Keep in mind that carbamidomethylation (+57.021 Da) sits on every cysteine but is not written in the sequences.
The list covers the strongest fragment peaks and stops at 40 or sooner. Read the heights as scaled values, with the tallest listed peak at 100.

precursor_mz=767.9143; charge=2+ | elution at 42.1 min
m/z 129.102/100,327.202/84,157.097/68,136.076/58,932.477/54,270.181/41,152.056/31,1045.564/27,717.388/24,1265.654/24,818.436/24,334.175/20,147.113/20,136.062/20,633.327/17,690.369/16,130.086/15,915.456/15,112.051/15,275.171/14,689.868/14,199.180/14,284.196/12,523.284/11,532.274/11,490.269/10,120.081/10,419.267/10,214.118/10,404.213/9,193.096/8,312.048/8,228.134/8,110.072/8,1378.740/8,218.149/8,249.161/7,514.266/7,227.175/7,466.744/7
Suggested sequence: (carb)-ILGYINTGKQEGAK - confident
Elemental formula: C67H111N19O22; Explained intensity: 82%; Source protein: Aldehyde dehydrogenase, mitochondrial (ALDH2, P05091); Location: 370-383; Organism: Homo sapiens; Neutral mass: 1533.814 Da
Fragment assignments: 129.102 = a1 | 327.202 = b3 | 157.097 = b1 | 136.076 = imm. Y | 932.477 = y9 | 270.181 = b2 | 1045.564 = y10 | 717.388 = b6 | 1265.654 = y12 | 818.436 = b7 | 334.175 = int LGY | 147.113 = y1 | 633.327 = y12++ | 690.369 = y13++ isotope | 130.086 = y1-NH3 | 915.456 = y9-NH3 | 275.171 = y3 | 689.868 = y13++ | 523.284 = y10++ | 532.274 = y5 | 490.269 = b4 | 404.213 = y4 | 228.134 = int IN | 1378.740 = y13 | 218.149 = y2 | 514.266 = y5-H2O | 466.744 = y9++

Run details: The sample originates from Homo sapiens. Sample conditions: material: lung tissue; clinical group: lung squamous cell carcinoma tumor; method: label-free LC-MS/MS, Q Exactive, basic reversed-phase fractionation; fraction: bRPLC fraction 05. Peptides were produced with trypsin as the protease. Peptides were fragmented with HCD.